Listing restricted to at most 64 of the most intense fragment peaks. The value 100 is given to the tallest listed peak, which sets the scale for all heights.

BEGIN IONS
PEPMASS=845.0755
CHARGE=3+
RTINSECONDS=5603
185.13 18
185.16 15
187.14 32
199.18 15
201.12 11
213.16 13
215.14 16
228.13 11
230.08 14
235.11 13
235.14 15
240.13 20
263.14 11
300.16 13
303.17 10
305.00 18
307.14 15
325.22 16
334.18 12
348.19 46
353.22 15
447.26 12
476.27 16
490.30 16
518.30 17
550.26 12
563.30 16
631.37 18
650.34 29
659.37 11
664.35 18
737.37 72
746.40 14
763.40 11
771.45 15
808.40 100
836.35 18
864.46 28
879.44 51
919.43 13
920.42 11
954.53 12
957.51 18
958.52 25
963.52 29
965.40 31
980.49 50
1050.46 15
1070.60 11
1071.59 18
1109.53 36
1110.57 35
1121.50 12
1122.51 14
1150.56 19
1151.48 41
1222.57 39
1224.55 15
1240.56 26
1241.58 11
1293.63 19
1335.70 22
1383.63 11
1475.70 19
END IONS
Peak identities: no assignments
Peptide call: unknown
Precursor neutral mass: 2532.205 Da

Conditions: Protein cleavage by trypsin. Setup: Q Exactive HF-X, HCD.